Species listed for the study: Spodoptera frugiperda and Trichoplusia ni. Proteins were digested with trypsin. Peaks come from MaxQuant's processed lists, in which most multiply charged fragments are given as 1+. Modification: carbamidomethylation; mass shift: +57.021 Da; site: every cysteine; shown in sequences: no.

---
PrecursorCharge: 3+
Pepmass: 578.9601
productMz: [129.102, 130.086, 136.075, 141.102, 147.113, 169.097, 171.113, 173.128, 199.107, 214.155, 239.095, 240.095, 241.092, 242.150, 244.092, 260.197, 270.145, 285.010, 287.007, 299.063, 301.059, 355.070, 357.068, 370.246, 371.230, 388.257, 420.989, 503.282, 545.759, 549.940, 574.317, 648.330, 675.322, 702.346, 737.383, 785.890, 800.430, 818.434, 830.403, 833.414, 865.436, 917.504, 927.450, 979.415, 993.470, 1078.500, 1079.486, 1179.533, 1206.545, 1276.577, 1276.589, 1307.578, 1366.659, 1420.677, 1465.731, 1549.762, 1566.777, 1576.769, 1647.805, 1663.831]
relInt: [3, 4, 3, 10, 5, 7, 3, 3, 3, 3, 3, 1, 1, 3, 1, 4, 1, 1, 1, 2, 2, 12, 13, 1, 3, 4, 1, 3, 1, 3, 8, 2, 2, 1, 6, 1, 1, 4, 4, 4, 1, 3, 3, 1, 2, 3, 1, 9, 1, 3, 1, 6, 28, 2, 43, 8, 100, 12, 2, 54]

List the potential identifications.
APTVSREEQYADQLK - very high, 99%

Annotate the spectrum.
129.102	y1-H2O
130.086	y1-NH3
136.075	Y immonium
141.102	a2
147.113	y1
169.097	b2
171.113	int. PT-CO
199.107	int. PT
242.150	a3
244.092	int. DQ
260.197	y2
270.145	b3
370.246	y3-H2O
371.230	y3-NH3
388.257	y3
503.282	y4
574.317	y5
675.322	y11-NH3(2+)
737.383	y6
865.436	y7
1366.659	y11
1465.731	y12
1549.762	y13-NH3
1566.777	y13
1663.831	y14

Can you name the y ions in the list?
y1, y2, y3, y4, y5, y6, y7, y11, y12, y13 and y14.

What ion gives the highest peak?
The ion y13 accounts for m/z 1566.777: the last 13 residues (TVSREEQYADQLK), charge 1+.

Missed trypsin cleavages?
1, C-terminal to R6.